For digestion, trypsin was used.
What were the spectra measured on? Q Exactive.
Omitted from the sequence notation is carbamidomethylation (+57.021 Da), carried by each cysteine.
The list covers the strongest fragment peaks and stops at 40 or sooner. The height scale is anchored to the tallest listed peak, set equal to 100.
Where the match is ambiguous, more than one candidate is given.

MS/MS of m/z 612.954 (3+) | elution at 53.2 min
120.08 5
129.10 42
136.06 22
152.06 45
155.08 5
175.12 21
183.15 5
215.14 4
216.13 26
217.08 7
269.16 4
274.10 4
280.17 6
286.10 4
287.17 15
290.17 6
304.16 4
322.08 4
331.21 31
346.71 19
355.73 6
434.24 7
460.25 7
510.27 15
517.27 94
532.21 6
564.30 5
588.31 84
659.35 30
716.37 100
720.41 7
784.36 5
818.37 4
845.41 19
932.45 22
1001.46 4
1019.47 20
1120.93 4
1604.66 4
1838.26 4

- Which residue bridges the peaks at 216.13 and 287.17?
  The difference is 71.04, which corresponds to alanine (A), residue mass 71.04.

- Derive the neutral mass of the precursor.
  Using (m/z − 1.00728) × 3, the mass is 1835.840 Da.

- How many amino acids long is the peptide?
  19 residues.

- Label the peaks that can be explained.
  716.37: y8
517.27: y5
588.31: y6
331.21: y3
659.35: y7
216.13: b2
932.45: y10
175.12: y1
1019.47: y11
845.41: y9
510.27: b6-H3PO4
287.17: b3
217.08: int. SE
460.25: y4
720.41: b8-H3PO4
155.08: int. PG
274.10: int. SEG
269.16: b3-H2O
322.08: int. PGS(ph)
1001.46: y11-H2O
304.16: b7-H3PO4(2+)

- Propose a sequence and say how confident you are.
  SKAPGS(ph)PLSSEGAAGEGVR
Reliability: confident, 99%
Alternatives: none close

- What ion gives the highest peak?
  What appears at m/z 716.37 is y8, namely the last 8 residues (GAAGEGVR), charge 1+.

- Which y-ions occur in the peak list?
  y1, y3, y4, y5, y6, y7, y8, y9, y10 and y11.

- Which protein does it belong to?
  CapZ-interacting protein (RCSD1, Q6JBY9), residues 211 to 229.